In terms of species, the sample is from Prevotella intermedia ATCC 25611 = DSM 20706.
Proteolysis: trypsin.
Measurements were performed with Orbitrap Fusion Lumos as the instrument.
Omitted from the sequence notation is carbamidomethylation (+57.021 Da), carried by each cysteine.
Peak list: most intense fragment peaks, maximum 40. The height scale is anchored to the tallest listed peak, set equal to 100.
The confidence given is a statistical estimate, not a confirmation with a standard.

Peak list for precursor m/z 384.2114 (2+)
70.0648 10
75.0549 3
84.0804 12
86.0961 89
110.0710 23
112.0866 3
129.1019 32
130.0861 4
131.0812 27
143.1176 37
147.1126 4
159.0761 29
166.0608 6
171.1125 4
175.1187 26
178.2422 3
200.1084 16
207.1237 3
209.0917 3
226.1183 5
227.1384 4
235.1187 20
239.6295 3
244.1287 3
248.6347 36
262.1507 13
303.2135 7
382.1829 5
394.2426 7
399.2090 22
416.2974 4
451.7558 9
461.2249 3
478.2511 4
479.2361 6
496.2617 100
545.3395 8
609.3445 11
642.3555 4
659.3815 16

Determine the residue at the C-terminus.
Arginine [R].

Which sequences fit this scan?
SALPHSR
Conf.: firm
Alternative assignments: -

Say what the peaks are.
70.06	imm. P
86.10	imm. L/I
110.07	imm. H
112.09	imm. R-NH3
131.08	a2
159.08	b2
175.12	y1
207.12	int PH-CO
235.12	int PH
239.63	y4-H2O++
248.63	y4++
262.15	y2
382.18	y3-NH3
399.21	y3
478.25	y4-H2O
479.24	y4-NH3
496.26	y4
609.34	y5

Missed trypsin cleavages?
It has none.

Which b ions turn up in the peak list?
b2.

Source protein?
ATP-dependent Clp protease proteolytic subunit (clpP, A0A2M8M9X5), residues 140 to 146.

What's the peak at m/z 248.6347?
m/z 248.6347 represents y4++, namely the last 4 residues (PHSR), charge 2+.